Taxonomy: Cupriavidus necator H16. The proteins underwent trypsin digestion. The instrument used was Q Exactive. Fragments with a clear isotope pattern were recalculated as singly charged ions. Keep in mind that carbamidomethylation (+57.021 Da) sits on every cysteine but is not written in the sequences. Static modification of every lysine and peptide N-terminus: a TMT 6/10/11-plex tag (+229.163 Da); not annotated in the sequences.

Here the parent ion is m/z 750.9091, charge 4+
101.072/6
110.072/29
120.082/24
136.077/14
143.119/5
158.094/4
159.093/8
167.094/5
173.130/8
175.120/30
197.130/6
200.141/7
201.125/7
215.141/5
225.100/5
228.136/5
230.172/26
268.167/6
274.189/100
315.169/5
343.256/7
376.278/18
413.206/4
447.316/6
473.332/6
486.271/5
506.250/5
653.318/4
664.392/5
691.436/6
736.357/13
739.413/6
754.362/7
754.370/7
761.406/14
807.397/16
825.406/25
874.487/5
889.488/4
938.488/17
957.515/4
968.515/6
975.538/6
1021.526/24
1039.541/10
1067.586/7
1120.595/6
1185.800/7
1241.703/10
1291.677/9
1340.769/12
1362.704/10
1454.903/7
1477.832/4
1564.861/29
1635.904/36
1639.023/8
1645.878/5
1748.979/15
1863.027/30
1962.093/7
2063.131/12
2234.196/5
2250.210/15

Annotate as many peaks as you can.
{"y2": 274.189, "y15": 1635.904, "y17": 1863.027, "y1": 175.120, "y14": 1564.861, "H immonium": 110.072, "whole tag": 230.172, "b5": 825.406, "b7-H2O": 1021.526, "F immonium": 120.082, "b6": 938.488, "b5-H2O": 807.397, "y16": 1748.979, "b5-CH4SO": 761.406, "b4-H2O": 736.357, "y12": 1340.769, "y19": 2063.131, "y11": 1241.703, "b7": 1039.541, "internal TV-CO": 173.130, "b4": 754.362, "y18": 1962.093, "internal TV": 201.125, "internal NI-CO": 200.141, "b8-H2O": 1120.595, "y13^2": 739.413, "b7-CH4SO": 975.538, "internal LT-H2O": 197.130, "b6-CH4SO": 874.487, "internal SH": 225.100, "internal TVN": 315.169, "internal LT": 215.141, "b2": 506.250, "internal NI": 228.136, "y4": 486.271, "y13": 1477.832, "b16-H2O^2": 957.515, "b3": 653.318, "y1-NH3": 158.094}

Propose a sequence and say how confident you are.
* M(ox)EFTALTVNIASHVATVTLNRPDVR: 98%

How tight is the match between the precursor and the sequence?
From the calculated m/z, 750.9089, an error of +0.3 ppm follows.

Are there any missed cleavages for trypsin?
The peptide contains none.

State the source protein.
Enoyl-CoA hydratase/carnithine racemase (H16_A0179, Q0KF90), residues 1 to 25.